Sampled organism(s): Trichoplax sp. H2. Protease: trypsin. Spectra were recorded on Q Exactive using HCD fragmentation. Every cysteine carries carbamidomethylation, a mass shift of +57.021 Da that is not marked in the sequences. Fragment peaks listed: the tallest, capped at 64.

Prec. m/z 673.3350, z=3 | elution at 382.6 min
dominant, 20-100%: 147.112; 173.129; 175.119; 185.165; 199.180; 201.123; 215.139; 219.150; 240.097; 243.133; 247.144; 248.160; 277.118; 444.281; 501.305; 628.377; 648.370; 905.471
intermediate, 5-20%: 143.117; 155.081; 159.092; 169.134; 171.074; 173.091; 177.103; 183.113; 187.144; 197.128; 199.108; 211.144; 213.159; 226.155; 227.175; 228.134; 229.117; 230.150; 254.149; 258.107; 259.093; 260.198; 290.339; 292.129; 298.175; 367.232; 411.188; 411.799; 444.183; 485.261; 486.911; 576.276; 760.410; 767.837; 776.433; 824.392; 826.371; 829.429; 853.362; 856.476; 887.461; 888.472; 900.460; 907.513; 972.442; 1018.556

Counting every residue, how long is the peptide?
It has 17 residues.

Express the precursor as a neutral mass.
In daltons, 2016.983, from (m/z − 1.00728) × 3.

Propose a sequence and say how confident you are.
{"VFEEYQGFIEQFGPVTK": "99%"}

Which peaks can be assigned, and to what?
147.112 → y1
248.160 → y2
444.281 → y4
501.305 → y5
648.370 → y6
776.433 → y7
905.471 → y8
1018.556 → y9
247.144 → b2
230.150 → y2-H2O
887.461 → y8-H2O
219.150 → a2
254.149 → internal GPV
298.175 → internal PVT
888.472 → y8-H2O isotope

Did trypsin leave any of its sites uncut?
No missed sites.

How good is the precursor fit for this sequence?
Since the calculated m/z is 673.3350, the error works out to -0.1 ppm.